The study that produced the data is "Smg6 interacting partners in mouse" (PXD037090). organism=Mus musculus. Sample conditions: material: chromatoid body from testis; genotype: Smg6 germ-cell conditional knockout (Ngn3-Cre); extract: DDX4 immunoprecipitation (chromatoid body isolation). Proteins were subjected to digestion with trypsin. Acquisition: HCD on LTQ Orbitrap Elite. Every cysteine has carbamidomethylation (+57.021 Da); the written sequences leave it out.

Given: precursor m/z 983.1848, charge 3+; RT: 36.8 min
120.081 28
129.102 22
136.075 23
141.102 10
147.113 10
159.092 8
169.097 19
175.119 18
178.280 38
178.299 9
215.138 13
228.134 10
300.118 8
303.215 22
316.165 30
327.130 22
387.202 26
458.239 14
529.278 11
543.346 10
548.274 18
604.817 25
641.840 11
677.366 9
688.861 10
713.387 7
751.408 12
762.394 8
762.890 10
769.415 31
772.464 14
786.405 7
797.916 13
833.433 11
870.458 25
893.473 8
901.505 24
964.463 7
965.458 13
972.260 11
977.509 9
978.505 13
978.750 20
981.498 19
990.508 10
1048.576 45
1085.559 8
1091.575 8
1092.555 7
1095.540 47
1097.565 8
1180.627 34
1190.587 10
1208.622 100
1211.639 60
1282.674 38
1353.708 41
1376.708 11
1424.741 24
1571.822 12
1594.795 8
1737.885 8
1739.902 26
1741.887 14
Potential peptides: {"EILREQPDNIPAFAAAYFENLLEKR": "99%"}
Modified residues: none
Chemical formula: C134H207N35O40
Monoisotopic mass: 2946.5240 Da
Explained intensity: 79%
Cleavages seen: 14 of 24
Organism: Mus musculus
Precursor neutral mass: 2946.533 Da
Interpreted peaks: imm(F) at 120.08, imm(Y) at 136.08, int(PA-CO) at 141.10, int(PA) at 169.10, y1 at 175.12, a2 at 215.14, int(NI) at 228.13, y2 at 303.22, int(PAF) at 316.17, int(PDN) at 327.13, int(PAFA) at 387.20, int(PAFAA) at 458.24, int(PAFAAA) at 529.28, b9(2+) at 548.27, b10(2+) at 604.82, y10(2+) at 641.84, y11(2+) at 677.37, b12(2+) at 688.86, b6-H2O at 751.41, b13(2+) at 762.39, b13(2+) iso1 at 762.89, b6 at 769.42, y6 at 772.46, y13(2+) at 786.41, b14(2+) at 797.92, b15(2+) at 833.43, y15(2+) at 870.46, y7 at 901.51, b8-NH3 at 964.46, prec-NH3(3+) at 977.51, b8 at 981.50, y8 at 1048.58, b9 at 1095.54, a10 at 1180.63, b10 at 1208.62, y9 at 1211.64, y10 at 1282.67, y11 at 1353.71, b12 at 1376.71, y12 at 1424.74, y13 at 1571.82, b14 at 1594.80, y15 at 1739.90